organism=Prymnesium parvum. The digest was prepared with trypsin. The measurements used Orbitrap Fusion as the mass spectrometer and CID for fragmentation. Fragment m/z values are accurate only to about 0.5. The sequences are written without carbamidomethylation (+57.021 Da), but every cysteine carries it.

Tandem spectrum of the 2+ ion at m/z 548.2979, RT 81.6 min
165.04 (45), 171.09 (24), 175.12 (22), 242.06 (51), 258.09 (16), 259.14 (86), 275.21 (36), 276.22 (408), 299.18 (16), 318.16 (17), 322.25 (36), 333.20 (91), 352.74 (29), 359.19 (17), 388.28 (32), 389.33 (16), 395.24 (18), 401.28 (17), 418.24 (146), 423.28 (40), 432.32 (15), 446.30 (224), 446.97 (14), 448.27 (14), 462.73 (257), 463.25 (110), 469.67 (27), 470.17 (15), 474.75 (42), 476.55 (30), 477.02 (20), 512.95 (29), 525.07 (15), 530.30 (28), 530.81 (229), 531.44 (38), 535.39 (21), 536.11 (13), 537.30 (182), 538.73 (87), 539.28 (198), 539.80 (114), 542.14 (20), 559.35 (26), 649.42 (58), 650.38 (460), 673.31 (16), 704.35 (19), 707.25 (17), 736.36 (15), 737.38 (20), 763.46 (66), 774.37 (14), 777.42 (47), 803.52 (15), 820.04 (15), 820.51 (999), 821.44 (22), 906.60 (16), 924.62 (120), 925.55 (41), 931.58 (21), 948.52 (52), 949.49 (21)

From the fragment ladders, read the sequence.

Given a precursor m/z of 548.2979 and a charge of 2+, the neutral mass equals 1094.581 Da.

The y ladder begins at 19.018 (water plus a proton) and is read from the C-terminus:
y1 175.12: +156.10 = R
y2 322.25: +147.13 = F
y3 423.28: +101.03 = T
y4 537.30: +114.02 = N
y5 650.38: +113.08 = L/I
y6 763.46: +113.08 = L/I
y7 820.51: +57.05 = G
y8 948.52: +128.01 = K/Q
From the last y ion to the intact peptide (MH+): 147.07 = F

b ions read from the N-terminal end; the starting point is a proton (1.007):
b2 276.22: +275.21 = tentatively C(+57.02) + D, or F + K/Q, or K/Q + M(+15.99), order unknown
b3 333.20: +56.98 = G
b4 446.30: +113.10 = L/I
b5 559.35: +113.05 = L/I

Peptide matched to the spectrum: FQGIINTFR, computed mass 1094.587 Da. Telling L from I or K from Q takes more than these masses.

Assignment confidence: confident
Labelled peaks:
820.51 y(7)
650.38 y(5)
276.22 b(2)
446.30 b(4)
539.28 p-18^2
537.30 y(4)
418.24 a(4)
333.20 b(3)
259.14 b(2)-17
763.46 y(6)
948.52 y(8)
474.75 y(8)^2
423.28 y(3)
531.44 a(5)
322.25 y(2)
559.35 b(5)
175.12 y(1)
821.44 y(7) iso1
931.58 y(8)-17
949.49 y(8) iso1